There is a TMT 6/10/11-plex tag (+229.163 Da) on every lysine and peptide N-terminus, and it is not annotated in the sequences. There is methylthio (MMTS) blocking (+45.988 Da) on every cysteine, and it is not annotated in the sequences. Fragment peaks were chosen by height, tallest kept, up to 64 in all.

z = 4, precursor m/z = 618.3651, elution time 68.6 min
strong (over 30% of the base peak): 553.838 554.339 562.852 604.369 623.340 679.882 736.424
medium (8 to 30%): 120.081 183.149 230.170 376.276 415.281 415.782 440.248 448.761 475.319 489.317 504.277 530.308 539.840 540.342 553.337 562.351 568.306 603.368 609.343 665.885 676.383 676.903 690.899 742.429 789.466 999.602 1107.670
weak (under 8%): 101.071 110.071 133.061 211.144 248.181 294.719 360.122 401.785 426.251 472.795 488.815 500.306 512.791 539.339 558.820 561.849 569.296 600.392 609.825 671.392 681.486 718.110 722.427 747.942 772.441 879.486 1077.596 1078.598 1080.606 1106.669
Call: ELKDN[Deamidated]GELLPILKGEN
ID confidence: 99%
Close rivals: nothing close
Modifications: deamidation on N5; Molecular formula: C102[13C]12H191N22[15N]3O34; Explained intensity: 28%; Bond coverage: 11 of 15; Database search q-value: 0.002; Protein match: Glutaredoxin-3 (Glrx3, Q9CQM9); Position in protein: 322-337; Organism: Mus musculus
Ion assignments:
  133.061 y1
  230.170 tag ion
  415.281 b3++
  472.795 b4++
  500.306 y7++
  530.308 b5++
  558.820 b6++
  623.340 b7++
  676.383 y4
  679.882 b8++
  681.486 internal PILK
  718.110 b13+++
  736.424 b9++
  772.441 y5-NH3
  789.466 y5
  999.602 y7

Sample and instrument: The sample under study is from Mus musculus. Sample details: strain: C57BL/6J; material: quadriceps muscle; extract: TiO2 phosphopeptide enrichment (acetyl-lysine flow-through); sex: male; mixed groups: young, aged, aged + Corylin, pooled reference. The peptides come from proteins digested with trypsin. Tandem mass spectra were obtained on Orbitrap Fusion Lumos.